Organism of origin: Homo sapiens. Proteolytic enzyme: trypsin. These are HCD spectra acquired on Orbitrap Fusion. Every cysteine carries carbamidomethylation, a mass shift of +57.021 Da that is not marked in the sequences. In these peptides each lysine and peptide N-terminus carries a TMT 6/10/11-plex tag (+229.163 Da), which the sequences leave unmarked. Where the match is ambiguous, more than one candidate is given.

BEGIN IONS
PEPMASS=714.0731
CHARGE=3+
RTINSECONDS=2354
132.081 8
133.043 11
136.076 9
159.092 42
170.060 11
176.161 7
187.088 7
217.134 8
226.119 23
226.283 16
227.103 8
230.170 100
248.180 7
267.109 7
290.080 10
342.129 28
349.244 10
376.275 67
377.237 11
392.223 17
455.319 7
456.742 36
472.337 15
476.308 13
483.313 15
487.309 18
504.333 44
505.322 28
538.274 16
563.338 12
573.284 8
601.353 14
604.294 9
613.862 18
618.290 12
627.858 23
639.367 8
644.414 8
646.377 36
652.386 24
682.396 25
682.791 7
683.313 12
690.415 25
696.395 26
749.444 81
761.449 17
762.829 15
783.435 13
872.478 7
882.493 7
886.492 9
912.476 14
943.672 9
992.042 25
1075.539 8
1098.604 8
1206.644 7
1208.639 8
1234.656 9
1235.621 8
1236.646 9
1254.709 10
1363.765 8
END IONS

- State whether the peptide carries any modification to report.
  None to report.

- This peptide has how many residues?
  A total of 11 residues.

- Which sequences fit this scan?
  1) FVYKEEHPFEK (confident, 99%)

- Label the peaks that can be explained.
  376.275	y1
505.322	y2
652.386	y3
749.444	y4
886.492	y5
882.493	y10^2
377.237	b1
476.308	b2
639.367	b3
563.338	b5^2
1254.709	b6
627.858	b6^2
696.395	b7^2
487.309	y2-H2O
349.244	a1
136.076	imm(Y)
230.170	intact tag